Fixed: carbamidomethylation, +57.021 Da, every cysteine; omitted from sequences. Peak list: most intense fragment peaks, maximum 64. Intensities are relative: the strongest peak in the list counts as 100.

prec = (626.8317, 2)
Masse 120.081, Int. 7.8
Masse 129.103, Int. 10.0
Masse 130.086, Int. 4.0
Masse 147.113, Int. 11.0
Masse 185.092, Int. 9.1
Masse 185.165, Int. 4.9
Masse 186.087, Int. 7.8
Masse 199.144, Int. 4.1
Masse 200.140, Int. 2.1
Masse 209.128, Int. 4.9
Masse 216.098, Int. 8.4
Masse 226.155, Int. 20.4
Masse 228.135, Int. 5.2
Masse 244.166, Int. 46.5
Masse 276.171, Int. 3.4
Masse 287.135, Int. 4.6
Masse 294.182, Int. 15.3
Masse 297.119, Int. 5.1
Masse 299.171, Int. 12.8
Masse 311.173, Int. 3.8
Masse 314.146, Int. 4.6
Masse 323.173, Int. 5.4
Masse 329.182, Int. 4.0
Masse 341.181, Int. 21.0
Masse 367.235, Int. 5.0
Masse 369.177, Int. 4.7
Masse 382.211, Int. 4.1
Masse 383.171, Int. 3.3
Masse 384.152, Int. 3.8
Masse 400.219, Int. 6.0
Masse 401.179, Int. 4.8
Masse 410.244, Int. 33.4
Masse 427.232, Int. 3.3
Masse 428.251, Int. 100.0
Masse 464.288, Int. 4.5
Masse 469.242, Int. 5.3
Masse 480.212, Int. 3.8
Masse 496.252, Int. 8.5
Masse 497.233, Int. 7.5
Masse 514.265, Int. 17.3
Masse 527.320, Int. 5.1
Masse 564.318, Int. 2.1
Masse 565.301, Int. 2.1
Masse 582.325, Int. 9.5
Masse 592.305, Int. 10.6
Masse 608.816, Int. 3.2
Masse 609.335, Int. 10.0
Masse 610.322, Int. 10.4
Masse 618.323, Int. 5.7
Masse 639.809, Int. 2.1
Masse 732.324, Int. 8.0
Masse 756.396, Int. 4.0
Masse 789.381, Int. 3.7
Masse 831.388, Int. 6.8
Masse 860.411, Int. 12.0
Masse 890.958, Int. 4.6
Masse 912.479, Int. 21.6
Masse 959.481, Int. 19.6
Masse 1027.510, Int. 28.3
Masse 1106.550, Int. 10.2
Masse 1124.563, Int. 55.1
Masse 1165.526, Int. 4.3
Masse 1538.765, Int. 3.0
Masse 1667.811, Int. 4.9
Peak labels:
* 120.081 = imm(F)
* 129.103 = y1-H2O
* 130.086 = y1-NH3
* 147.113 = y1
* 209.128 = b2-NH3
* 226.155 = b2
* 276.171 = y2-H2O
* 294.182 = y2
* 323.173 = b3-H2O
* 341.181 = b3
* 369.177 = int(PN[Deamidated]GV)
* 464.288 = y4
* 514.265 = y9 2+
* 618.323 = prec-NH3 2+
* 756.396 = y6
* 789.381 = b7
* 860.411 = b8
* 912.479 = y8
* 959.481 = b9
* 1027.510 = y9
* 1106.550 = b10
* 1124.563 = y10
Top candidate: KPN[Deamidated]GVYEAVFK
P(correct): 99%
Mods: deamidation on N3
Elemental formula: C59H89N13O17
Monoisotopic mass: 1251.6499 Da
Explained intensity: 42%
Bond coverage: 8 of 10
Protein match: Dolichyl-diphosphooligosaccharide--protein glycosyltransferase 48 kDa subunit (LOC113504454, A0A7E5WQV8)
Measured neutral mass: 1251.649 Da

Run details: Organisms in this study: Spodoptera frugiperda and Trichoplusia ni. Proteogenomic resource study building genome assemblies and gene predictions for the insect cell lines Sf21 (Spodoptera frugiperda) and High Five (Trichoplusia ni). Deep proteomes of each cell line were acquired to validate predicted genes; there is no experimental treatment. The peptides come from proteins digested with trypsin. The software merged each recognised isotope cluster into one peak at charge 1.